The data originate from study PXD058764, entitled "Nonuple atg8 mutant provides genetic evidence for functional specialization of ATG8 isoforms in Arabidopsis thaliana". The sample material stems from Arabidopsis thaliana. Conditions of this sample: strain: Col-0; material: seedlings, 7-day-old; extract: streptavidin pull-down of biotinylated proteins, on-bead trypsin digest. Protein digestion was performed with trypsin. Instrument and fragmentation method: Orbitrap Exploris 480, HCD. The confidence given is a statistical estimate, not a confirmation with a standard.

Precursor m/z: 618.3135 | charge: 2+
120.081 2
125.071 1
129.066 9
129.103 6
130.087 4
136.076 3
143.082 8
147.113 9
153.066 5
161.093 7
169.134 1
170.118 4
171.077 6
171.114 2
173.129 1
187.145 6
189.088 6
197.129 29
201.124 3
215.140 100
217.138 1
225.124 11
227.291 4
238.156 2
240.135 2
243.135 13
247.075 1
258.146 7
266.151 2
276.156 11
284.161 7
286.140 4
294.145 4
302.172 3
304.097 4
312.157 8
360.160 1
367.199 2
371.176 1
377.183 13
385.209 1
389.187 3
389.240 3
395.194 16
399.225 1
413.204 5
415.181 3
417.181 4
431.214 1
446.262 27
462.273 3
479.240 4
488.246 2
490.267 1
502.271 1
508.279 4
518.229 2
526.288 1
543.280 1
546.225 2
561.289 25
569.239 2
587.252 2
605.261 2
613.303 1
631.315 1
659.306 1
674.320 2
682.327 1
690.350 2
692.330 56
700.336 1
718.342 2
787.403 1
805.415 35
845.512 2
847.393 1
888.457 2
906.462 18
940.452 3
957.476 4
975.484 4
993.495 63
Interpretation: EISTLMDGLEK
Certainty: 99%
Mods: none | Formula: C52H90N12O20S | Error: +0.8 ppm | Backbone bonds with an ion: 9 of 10 | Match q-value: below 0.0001 | Order not fixed by the main ion series: E1-I2
Matched peaks: y1-H2O 129.10 | y1-NH3 130.09 | y1 147.11 | internal ST-CO 161.09 | internal ST-H2O 171.08 | internal GL 171.11 | internal IS-CO 173.13 | internal ST 189.09 | internal IS 201.12 | a2 215.14 | b2-H2O 225.12 | b2 243.14 | internal MD 247.08 | y2-H2O 258.15 | y2 276.16 | internal DGL 286.14 | a3 302.17 | internal MDG 304.10 | b3-H2O 312.16 | internal LMD 360.16 | y3 389.24 | b4-H2O 413.20 | internal DGLE 415.18 | internal LMDG 417.18 | b4 431.21 | y4 446.26 | y9-H2O²⁺ 488.25 | b5-H2O 526.29 | y5-H2O 543.28 | y5 561.29 | y6-H2O 674.32 | y6 692.33 | y7-H2O 787.40 | y7 805.42 | b8 847.39 | y8-H2O 888.46 | y8 906.46 | y9-H2O 975.48 | y9 993.50